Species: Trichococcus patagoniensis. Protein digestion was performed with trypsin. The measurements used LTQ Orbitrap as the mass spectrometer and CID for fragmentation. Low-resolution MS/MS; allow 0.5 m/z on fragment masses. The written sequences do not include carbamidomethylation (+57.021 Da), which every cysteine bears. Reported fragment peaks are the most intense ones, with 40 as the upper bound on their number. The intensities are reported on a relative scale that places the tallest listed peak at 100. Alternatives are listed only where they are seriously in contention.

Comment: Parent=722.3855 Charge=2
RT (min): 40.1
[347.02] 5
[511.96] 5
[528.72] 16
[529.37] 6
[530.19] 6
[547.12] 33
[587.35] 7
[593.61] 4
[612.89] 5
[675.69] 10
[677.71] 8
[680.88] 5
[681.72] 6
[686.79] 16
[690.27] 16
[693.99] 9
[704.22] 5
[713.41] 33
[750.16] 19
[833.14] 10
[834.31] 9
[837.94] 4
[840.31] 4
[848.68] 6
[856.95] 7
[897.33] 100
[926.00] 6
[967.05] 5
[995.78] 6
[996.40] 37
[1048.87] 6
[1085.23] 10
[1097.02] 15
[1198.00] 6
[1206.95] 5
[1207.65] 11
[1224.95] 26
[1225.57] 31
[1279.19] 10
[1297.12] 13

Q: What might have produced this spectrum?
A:
- AM[Oxidation]QTVFYEVLVK (99%)

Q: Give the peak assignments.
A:
- 587.35: y(5)
- 750.16: y(6)
- 897.33: y(7)
- 996.40: y(8)
- 1225.57: y(10)
- 686.79: y(11)^2
- 347.02: b(3)
- 547.12: b(5)
- 693.99: b(6)
- 1085.23: b(9)
- 1207.65: y(10)-18
- 677.71: y(11)-18^2
- 840.31: b(7)-17
- 713.41: p-18^2

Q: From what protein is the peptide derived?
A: Isoleucine--tRNA ligase (ileS, A0A2T5IR36), residues 738 to 749.

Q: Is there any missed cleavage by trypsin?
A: Zero.